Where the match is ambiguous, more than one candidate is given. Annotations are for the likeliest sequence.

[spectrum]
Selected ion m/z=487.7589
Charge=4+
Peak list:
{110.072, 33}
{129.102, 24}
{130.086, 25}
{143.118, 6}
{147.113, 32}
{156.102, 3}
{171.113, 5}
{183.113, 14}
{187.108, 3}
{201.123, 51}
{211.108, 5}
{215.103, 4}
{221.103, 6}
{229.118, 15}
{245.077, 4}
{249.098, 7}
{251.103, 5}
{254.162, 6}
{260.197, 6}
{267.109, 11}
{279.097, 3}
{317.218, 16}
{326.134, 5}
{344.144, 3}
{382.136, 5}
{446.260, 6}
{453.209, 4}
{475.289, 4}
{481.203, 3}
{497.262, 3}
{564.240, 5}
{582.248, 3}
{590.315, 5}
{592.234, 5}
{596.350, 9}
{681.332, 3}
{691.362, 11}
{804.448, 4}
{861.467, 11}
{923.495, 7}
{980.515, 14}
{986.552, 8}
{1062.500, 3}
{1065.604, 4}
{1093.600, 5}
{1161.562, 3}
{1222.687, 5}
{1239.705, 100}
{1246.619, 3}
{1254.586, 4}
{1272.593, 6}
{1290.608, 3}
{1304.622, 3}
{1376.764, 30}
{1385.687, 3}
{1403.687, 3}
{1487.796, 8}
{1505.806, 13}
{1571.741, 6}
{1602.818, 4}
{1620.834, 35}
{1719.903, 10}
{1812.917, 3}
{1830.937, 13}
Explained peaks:
1239.71	y11
201.12	a2
1620.83	y14
110.07	Imm-H
147.11	y1
1376.76	y12
130.09	y1-NH3
129.10	y1-H2O
317.22	y3
229.12	b2
1830.94	y16-H2O
1505.81	y13
267.11	internal EH
1719.90	y15
986.55	y9
1487.80	y13-H2O
249.10	internal EH-H2O
254.16	internal PR
446.26	y4
260.20	y2
143.12	internal GL-CO
382.14	internal DEH
171.11	internal GL
211.11	b2-H2O
1222.69	y11-NH3
326.13	internal EVD-H2O
245.08	internal DE
215.10	internal VD
1602.82	y14-H2O
481.20	internal VDEH
344.14	internal EVD
187.11	internal VD-CO
Potential peptides:
1) VEVDEHPRPQTTIEGLK - confident
Modifications: none | Chemical formula: C84H138N24O29 | Theoretical neutral mass: 1947.0062 Da | Mass error: +0.2 ppm | Share of listed intensity explained: 75% | Backbone bonds with an ion: 10 of 16 | Observed mass: 1947.006 Da

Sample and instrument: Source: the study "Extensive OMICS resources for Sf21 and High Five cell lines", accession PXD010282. The study covers Spodoptera frugiperda and Trichoplusia ni. Recorded for this sample: strain: Sf21; material: cells; extract: tryptic peptides, high pH reversed-phase prefractionated; method: MaxQuant Andromeda peak list, HCD FTMS. The enzyme used for digestion was trypsin. Charge deconvolution was applied to those fragments whose charge was readable.